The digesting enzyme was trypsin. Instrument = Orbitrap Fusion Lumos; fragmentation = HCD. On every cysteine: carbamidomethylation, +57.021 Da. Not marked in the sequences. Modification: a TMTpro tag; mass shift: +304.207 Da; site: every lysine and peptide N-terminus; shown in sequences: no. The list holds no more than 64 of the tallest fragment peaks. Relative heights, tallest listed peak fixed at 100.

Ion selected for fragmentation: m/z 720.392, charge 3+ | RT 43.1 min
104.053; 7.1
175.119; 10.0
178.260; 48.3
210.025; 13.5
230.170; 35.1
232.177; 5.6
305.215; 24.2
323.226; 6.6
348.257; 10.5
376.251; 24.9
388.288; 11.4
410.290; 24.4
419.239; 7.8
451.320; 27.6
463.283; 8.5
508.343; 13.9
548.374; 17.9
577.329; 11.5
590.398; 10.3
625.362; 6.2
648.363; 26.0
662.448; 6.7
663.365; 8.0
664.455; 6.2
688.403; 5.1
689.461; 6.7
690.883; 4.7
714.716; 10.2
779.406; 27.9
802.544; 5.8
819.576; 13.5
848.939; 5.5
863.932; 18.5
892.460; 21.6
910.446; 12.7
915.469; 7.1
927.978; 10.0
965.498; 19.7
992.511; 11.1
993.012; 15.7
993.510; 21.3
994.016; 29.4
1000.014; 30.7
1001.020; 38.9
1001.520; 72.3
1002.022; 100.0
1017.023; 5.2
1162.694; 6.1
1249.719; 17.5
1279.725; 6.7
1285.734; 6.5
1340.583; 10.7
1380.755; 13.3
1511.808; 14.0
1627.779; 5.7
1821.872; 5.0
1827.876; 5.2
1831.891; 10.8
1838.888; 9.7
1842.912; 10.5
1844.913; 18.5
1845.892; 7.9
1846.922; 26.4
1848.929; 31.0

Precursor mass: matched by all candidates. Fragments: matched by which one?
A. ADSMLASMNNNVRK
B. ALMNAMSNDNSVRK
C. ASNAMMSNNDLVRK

C, peptide ASNAMMSNNDLVRK.

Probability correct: 99%
Matched peaks: Imm-M (104.05); intact tag (305.22); a1 (348.26); b1 (376.25); y4 2+ (410.29); y1 (451.32); b2 (463.28); b3 (577.33); y2-NH3 (590.40); y8 2+ (625.36); b4 (648.36); y3-NH3 (689.46); y9 2+ (690.88); precursor-NH3 3+ (714.72); b5 (779.41); y4-NH3 (802.54); y4 (819.58); y12 2+ (848.94); y13 2+ (892.46); b6 (910.45); y7 (1162.69); y8 (1249.72); b10 (1340.58); y9 (1380.76); y10 (1511.81)